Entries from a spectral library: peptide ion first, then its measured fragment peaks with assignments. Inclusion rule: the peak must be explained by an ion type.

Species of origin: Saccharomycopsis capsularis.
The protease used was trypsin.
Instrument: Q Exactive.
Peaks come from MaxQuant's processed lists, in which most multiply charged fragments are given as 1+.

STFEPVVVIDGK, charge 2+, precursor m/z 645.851
```
102.06=2 "Imm-E"
120.08=100 "Imm-F"
129.10=7 "y1-H2O+"
130.09=3 "y1-NH3+"
147.11=4 "y1+"
161.09=13 "a2+"
169.13=15 "PV-CO internal"
171.08=9 "b2-H2O+"
171.15=3 "VV-CO internal"
189.09=14 "b2+"
197.13=22 "PV internal"
199.11=2 "EP-CO internal"
199.14=5 "VV internal"
204.13=19 "y2+"
221.13=7 "TF-CO internal"
227.10=2 "EP internal"
249.12=19 "TF internal"
277.12=23 "FE internal"
296.20=27 "PVV internal"
318.14=29 "b3-H2O+"
319.16=13 "y3+"
336.16=3 "b3+"
378.16=2 "TFE internal"
395.26=21 "PVVV internal"
432.24=16 "y4+"
447.18=3 "b4-H2O+"
531.31=15 "y5+"
623.37=5 "PVVVID internal"
630.38=17 "y6+"
729.44=5 "y7+"
826.50=67 "y8+"
937.52=2 "y9-H2O+"
955.54=5 "y9+"
```
ID confidence: firm

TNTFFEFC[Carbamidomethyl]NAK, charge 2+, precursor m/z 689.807
```
102.06=15 "Imm-E"
120.08=88 "Imm-F"
129.10=72 "y1-H2O+"
130.09=25 "y1-NH3+"
147.11=34 "y1+"
188.10=9 "a2+"
198.09=13 "b2-H2O+"
199.07=20 "b2-NH3+"
216.10=100 "b2+"
218.15=10 "y2+"
299.13=34 "b3-H2O+"
315.17=11 "y3-NH3+"
317.14=40 "b3+"
332.19=24 "y3+"
492.22=26 "y4+"
639.29=45 "y5+"
750.33=9 "y6-H2O+"
768.33=29 "y6+"
915.40=52 "y7+"
1062.46=22 "y8+"
```
ID confidence: firm

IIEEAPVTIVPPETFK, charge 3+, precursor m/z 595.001
```
102.06=3 "Imm-E"
120.08=9 "Imm-F"
129.10=6 "y1-H2O+"
130.09=3 "y1-NH3+"
141.10=2 "AP-CO internal"
147.11=3 "y1+"
169.10=2 "AP internal"
169.13=13 "PV-CO internal"
187.14=4 "TI-CO internal"
195.11=4 "PP internal"
197.13=8 "PV internal"
199.11=2 "PE-CO internal"
199.18=20 "a2+"
201.12=5 "VT internal"
215.14=8 "TI internal"
227.10=3 "PE internal"
227.17=7 "b2+"
241.08=2 "EE-H2O internal"
243.13=5 "IE internal"
259.09=2 "EE internal"
280.16=15 "PVT-H2O internal"
294.18=2 "y2+"
298.17=8 "PVT internal"
324.15=6 "PPE internal"
328.15=3 "PET internal"
330.13=8 "EEA internal"
372.17=2 "IEE internal"
395.23=4 "y3+"
411.26=2 "PVTI internal"
425.20=6 "PPET internal"
443.21=6 "IEEA internal"
475.22=2 "PETF internal"
485.26=2 "b4+"
528.30=2 "a5+"
556.30=13 "b5+"
572.27=3 "PPETF internal"
621.32=21 "y5+"
700.37=7 "y6-H2O+"
718.37=100 "y6+"
817.44=10 "y7+"
835.46=7 "y15++"
853.46=3 "b8+"
```
ID confidence: firm